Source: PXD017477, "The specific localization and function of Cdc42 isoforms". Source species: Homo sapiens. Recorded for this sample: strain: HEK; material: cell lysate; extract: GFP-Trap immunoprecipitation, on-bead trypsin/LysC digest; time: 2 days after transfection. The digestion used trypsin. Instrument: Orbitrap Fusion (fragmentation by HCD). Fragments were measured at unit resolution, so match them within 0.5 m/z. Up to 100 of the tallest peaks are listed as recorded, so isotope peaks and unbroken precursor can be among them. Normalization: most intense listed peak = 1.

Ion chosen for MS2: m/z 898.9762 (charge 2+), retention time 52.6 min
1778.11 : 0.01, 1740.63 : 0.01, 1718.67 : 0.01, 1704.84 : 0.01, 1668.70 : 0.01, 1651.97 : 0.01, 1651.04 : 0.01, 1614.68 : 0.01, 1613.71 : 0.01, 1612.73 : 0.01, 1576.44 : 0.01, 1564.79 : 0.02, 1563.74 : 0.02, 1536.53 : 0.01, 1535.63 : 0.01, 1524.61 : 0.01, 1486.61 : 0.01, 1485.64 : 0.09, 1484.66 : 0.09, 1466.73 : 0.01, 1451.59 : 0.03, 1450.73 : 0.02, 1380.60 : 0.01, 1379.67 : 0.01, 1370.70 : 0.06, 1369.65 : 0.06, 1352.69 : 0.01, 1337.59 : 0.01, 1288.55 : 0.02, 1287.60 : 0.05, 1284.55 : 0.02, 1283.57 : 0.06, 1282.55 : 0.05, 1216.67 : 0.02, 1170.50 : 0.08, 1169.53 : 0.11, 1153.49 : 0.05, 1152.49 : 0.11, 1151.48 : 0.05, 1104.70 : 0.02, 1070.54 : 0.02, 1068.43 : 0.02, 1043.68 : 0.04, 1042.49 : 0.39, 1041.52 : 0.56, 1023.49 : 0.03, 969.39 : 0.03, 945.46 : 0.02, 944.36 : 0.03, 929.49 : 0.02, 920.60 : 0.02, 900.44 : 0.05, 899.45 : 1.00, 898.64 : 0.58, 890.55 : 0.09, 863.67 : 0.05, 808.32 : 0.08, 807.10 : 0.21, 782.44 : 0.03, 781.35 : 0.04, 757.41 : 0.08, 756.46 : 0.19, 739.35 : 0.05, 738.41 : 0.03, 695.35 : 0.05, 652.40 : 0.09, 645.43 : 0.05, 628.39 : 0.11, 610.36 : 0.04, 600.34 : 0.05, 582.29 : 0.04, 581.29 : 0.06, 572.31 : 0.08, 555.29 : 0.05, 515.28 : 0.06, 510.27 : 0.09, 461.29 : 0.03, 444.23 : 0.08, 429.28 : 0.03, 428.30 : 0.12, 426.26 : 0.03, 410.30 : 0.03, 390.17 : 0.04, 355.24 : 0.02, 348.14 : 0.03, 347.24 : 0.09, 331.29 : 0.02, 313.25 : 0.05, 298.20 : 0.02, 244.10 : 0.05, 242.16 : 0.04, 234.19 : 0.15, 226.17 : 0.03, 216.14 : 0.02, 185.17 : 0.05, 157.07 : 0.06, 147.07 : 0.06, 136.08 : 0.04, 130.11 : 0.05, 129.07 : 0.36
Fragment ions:
147.07  y1
234.19  y2
347.24  y3
510.27  y4
581.29  y5
652.40  y6
781.35  y7
944.36  y8
1041.52  y9
1169.53  y10
1282.55  y11
1369.65  y12
1484.66  y13
1612.73  y14
807.10  y14^2+
863.67  y15^2+
185.17  b2
313.25  b3
428.30  b4
515.28  b5
628.39  b6
756.46  b7
1216.67  b11
1287.60  b12
1450.73  b13
1563.74  b14
129.07  y1-H2O
216.14  y2-H2O
1023.49  y9-H2O
1152.49  y10-NH3
1352.69  y12-NH3
1466.73  y13-H2O
410.30  b4-H2O
610.36  b6-H2O
738.41  b7-H2O
739.35  b7-NH3
157.07  a2
600.34  a6
136.08  Imm-Y
429.28  b4 M+1
757.41  b7 M+1
782.44  y7 M+1
1042.49  y9 M+1
1153.49  y10-NH3 M+1
1170.50  y10 M+1
1288.55  b12 M+1
1370.70  y12 M+1
1485.64  y13 M+1
1564.79  b14 M+1
1613.71  y14 M+1
Candidates:
  ALKDSLQPYEAAYLSK, very high, 99%
Monoisotopic mass: 1795.9356 Da; Backbone bonds with an ion: 15 of 15; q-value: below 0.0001; Protein's organism: Homo sapiens; Observed mass: 1795.938 Da; Residues the ladder does not order: none